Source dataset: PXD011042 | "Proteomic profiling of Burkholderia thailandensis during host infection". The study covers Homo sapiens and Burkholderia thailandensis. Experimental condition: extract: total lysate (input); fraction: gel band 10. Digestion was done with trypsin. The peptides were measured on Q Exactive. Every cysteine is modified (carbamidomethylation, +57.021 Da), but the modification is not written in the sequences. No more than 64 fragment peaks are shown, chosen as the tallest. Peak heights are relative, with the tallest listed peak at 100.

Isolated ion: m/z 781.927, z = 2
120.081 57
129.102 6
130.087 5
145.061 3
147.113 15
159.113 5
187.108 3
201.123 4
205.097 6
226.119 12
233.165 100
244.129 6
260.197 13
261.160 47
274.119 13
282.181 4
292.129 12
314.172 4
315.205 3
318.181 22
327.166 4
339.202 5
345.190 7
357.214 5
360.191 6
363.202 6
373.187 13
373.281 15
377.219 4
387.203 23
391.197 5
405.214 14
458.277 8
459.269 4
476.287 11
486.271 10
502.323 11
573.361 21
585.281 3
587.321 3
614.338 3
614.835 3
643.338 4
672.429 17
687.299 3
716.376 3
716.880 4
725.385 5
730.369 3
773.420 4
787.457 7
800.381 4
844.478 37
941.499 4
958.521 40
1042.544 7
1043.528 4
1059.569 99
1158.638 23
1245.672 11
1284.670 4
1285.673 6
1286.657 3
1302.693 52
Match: LFGSVTNGDVAELLK (99%)
Calculated mass: 1561.8352 Da | Matched intensity: 89% | Bonds covered: 14 of 14 | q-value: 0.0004 | Organism: Burkholderia thailandensis | Observed mass: 1561.839 Da
Fragment annotation: 233.165 -> a2, 1059.569 -> y10, 120.081 -> imm. F, 1302.693 -> y13, 261.160 -> b2, 958.521 -> y9, 844.478 -> y8, 387.203 -> b4-H2O, 1158.638 -> y11, 318.181 -> b3, 573.361 -> y5, 672.429 -> y6, 147.113 -> y1, 373.281 -> y3, 405.214 -> b4, 274.119 -> internal FGS-H2O, 260.197 -> y2, 226.119 -> internal GSV-H2O, 292.129 -> internal FGS, 502.323 -> y4, 1245.672 -> y12, 486.271 -> b5-H2O, 787.457 -> y7, 1042.544 -> y10-NH3, 1285.673 -> y13-NH3, 129.102 -> y1-H2O, 205.097 -> internal FG, 244.129 -> internal GSV, 159.113 -> internal SV-CO, 391.197 -> internal FGSV, 130.087 -> y1-NH3, 725.385 -> y14++, 716.880 -> y14-H2O++ iso1, 201.123 -> internal VT, 377.219 -> a4, 643.338 -> y13-NH3++, 941.499 -> y9-NH3, 1284.670 -> y13-H2O, 314.172 -> internal AEL, 187.108 -> internal SV, 614.835 -> y12-H2O++ iso1, 614.338 -> y12-H2O++, 587.321 -> b6-H2O, 145.061 -> internal GS, 716.376 -> y14-H2O++